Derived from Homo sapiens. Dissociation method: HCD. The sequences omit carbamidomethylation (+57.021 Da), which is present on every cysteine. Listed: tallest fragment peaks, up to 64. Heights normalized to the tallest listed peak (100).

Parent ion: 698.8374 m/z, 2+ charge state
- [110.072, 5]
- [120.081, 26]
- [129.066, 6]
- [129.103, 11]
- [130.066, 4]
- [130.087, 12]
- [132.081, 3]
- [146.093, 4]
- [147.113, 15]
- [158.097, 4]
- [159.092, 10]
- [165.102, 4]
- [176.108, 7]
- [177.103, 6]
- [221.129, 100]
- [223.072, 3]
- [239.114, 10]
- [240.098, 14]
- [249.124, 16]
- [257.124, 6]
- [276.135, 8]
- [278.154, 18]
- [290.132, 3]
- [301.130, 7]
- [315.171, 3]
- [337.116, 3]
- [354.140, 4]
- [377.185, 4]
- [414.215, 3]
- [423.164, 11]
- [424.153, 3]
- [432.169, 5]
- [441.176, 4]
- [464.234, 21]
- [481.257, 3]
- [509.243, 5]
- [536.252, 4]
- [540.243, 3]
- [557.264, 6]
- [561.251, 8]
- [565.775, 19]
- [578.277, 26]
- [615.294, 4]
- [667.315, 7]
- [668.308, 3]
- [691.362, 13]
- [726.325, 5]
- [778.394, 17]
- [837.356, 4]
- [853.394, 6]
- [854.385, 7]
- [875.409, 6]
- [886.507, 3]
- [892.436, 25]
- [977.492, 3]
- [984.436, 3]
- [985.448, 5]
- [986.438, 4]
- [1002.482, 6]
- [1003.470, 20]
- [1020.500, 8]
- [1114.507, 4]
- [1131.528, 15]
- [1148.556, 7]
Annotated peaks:
- y1, 147.113
- y2, 278.154
- y3, 464.234
- y4, 578.277
- y5, 691.362
- y6, 778.394
- y7, 892.436
- y8, 1020.500
- y9, 1148.556
- b2, 249.124
- b3, 377.185
- y1-H2O, 129.103
- y1-NH3, 130.087
- y4-NH3, 561.251
- y7-NH3, 875.409
- y8-H2O, 1002.482
- y8-NH3, 1003.470
- y9-NH3, 1131.528
- y9-H2O++, 565.775
- a2, 221.129
- int. QQ, 257.124
- int. FQ, 276.135
- int. NW, 301.130
- int. LNW, 414.215
- int. NWM, 432.169
- imm F, 120.081
- imm W, 159.092
Best candidate: TFQQNSLNWMK [99%]
Modifications: none
Elemental formula: C62H93N17O18S
Monoisotopic mass: 1395.6605 Da
Precursor error: -0.2 ppm
Explained intensity: 71%
From protein: Angiotensinogen (AGT, P01019)
Organism: Homo sapiens